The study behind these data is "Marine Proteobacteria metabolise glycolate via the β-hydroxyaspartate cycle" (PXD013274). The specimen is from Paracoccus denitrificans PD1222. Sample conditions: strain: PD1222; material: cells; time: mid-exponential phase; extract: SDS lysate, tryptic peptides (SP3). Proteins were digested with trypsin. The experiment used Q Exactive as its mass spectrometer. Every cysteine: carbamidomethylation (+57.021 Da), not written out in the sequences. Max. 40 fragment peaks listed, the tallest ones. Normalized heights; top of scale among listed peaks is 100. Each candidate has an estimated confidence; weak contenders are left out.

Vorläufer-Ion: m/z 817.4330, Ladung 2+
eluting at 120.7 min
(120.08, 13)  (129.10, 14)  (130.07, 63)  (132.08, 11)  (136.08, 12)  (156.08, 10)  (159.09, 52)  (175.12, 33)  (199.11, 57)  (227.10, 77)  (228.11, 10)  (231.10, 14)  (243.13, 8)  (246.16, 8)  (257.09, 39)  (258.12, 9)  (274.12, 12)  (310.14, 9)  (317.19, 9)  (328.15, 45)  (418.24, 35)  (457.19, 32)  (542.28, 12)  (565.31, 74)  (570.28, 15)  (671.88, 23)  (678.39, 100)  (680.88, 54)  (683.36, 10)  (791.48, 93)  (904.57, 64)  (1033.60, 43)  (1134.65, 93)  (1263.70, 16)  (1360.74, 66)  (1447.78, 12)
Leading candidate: WSPETELLLFTAAR (very strong, 99%)
PTMs: none
Theoretical neutral mass: 1632.8512 Da
Precursor error: +0.2 ppm
Share of listed intensity explained: 86%
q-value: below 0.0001
Source protein: Thymidylate kinase (tmk, A1B3Z2)
Protein positions: 58-71
Neutral mass: 1632.851 Da
Fragment matches:
  120.08 imm F
  159.09 imm W
  175.12 y1
  199.11 internal-PE-CO
  227.10 internal-PE
  231.10 internal-ET
  243.13 internal-EL
  246.16 y2
  274.12 b2
  310.14 internal-PET-H2O
  317.19 y3
  328.15 internal-PET
  418.24 y4
  457.19 internal-PETE
  565.31 y5
  570.28 internal-PETEL
  671.88 y12-H2O 2+
  678.39 y6
  680.88 y12 2+
  683.36 internal-PETELL
  791.48 y7
  904.57 y8
  1033.60 y9
  1134.65 y10
  1263.70 y11
  1360.74 y12
  1447.78 y13